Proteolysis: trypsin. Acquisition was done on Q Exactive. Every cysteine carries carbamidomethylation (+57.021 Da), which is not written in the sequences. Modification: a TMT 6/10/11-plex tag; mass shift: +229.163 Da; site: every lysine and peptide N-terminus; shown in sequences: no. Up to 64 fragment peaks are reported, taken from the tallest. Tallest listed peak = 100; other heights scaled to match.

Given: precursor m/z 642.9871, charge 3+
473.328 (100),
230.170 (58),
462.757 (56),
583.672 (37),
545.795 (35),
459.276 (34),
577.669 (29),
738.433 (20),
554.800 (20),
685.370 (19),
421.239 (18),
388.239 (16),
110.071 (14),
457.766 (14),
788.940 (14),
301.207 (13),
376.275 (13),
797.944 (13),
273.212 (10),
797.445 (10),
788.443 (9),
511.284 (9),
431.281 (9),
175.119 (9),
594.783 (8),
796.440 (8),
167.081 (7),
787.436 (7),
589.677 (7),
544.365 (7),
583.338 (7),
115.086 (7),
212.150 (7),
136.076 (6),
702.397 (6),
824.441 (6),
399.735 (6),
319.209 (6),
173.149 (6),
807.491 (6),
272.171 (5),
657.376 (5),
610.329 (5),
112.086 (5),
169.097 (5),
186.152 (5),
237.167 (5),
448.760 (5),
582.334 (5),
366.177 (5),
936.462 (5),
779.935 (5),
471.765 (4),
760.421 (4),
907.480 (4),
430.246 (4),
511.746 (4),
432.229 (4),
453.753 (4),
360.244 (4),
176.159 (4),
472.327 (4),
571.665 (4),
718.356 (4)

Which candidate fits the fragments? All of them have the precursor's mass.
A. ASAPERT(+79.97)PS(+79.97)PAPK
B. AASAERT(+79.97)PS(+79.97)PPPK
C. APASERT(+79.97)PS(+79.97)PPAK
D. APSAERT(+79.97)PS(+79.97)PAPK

A, peptide ASAPERT(+79.97)PS(+79.97)PAPK. Ion types: b and y; matched: 10 for A, 5 for B, 6 for C and 8 for D.

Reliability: 0.99
Peak labels:
112.086 immonium R-NH3
169.097 int AP
230.170 intact tag
237.167 y(2)++
273.212 a(1)
301.207 b(1)
360.244 a(2)
376.275 y(1)
388.239 b(2)
421.239 b(6)++
431.281 a(3)
459.276 b(3)
462.757 b(7)-H3PO4++
473.328 y(2)
511.284 b(8)-H3PO4++
511.746 b(7)++
544.365 y(3)
594.783 b(9)-H3PO4++
610.329 precursor-H3PO4+++
657.376 a(5)
685.370 b(5)
807.491 y(6)-H3PO4
824.441 b(6)-NH3